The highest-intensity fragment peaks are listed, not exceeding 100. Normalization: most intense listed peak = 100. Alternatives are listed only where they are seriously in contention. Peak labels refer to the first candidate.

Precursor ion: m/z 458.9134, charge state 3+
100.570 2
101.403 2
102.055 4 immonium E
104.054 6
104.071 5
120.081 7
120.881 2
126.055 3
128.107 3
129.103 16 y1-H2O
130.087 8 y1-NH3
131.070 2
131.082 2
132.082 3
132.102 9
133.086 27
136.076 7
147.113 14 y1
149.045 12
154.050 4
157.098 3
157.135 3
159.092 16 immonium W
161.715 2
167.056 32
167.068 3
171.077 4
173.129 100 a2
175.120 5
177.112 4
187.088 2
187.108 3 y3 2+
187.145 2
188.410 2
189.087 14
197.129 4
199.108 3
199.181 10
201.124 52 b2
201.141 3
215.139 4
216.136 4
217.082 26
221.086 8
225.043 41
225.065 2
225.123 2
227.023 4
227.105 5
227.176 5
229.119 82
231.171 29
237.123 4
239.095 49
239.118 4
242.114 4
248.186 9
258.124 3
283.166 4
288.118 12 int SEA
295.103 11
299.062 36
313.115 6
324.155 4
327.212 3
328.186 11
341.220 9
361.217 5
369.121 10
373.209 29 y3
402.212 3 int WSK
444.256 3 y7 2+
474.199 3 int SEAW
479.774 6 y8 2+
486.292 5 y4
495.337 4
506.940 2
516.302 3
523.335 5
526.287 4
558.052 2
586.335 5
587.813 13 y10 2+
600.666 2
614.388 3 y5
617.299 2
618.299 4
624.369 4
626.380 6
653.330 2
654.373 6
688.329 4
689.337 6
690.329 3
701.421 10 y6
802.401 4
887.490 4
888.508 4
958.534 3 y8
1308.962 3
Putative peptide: SLSEAWSKIPEK (confidence 99%)
Formula: C62H99N15O20; Calculated monoisotopic mass: 1373.7191 Da; Precursor mass error: -0.5 ppm; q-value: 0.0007; Protein match: Photosystem II CP47 reaction center protein (psbB, P06412); Residues: 297-308; Organism: Marchantia polymorpha; Specificity: one end was not made by the enzyme; Order taken from the database: S1-L2, S3-E4, P10-E11

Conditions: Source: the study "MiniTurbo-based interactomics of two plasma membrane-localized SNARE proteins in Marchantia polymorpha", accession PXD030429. Sample from Marchantia polymorpha. Proteolysis was carried out with trypsin. Instrument and fragmentation method: Q Exactive, HCD.